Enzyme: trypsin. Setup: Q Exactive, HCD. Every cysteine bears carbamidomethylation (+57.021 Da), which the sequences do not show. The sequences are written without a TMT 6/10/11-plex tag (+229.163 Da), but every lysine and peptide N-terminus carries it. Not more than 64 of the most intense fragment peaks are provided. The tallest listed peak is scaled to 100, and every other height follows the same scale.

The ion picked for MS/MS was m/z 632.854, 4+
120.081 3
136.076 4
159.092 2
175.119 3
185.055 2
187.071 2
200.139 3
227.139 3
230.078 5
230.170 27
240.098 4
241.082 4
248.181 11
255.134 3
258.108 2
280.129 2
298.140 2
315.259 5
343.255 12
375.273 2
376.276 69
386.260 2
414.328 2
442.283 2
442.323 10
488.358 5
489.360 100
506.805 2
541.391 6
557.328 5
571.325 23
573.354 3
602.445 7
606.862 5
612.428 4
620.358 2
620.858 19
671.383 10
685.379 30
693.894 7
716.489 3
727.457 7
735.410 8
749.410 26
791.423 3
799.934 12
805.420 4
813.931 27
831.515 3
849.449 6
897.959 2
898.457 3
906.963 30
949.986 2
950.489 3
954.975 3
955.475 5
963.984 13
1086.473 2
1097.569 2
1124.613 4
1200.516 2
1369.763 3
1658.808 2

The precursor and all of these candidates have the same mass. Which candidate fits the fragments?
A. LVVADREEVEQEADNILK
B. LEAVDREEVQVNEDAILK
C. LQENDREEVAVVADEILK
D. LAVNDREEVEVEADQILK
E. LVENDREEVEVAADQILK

Chosen: A (LVVADREEVEQEADNILK).

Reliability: 0.99
Explained peaks: 376.276: y1 +K, 489.360: y2 +L, 602.445: y3 +I, 716.489: y4 +N, 831.515: y5 +D, 343.255: b1 +L, 442.323: b2 +V, 541.391: b3 +V, 612.428: b4 +A, 727.457: b5 +D, 442.283: b6++ +R, 506.805: b7++ +E, 571.325: b8++ +E, 620.858: b9++ +V, 1369.763: b10 +E, 685.379: b10++, 749.410: b11++ +Q, 813.931: b12++ +E, 849.449: b13++ +A, 906.963: b14++ +D, 963.984: b15++ +N, 949.986: y14-H2O++, 1124.613: b8-NH3, 805.420: b12-NH3++, 897.959: b14-H2O++, 898.457: b14-NH3++, 954.975: b15-H2O++, 955.475: b15-NH3++, 315.259: a1, 414.328: a2, 187.071: internal-AD, 230.078: internal-DN, 240.098: internal-EQ-H2O, 258.108: internal-EQ, 230.170: tag ion, 950.489: y14-H2O++ 13C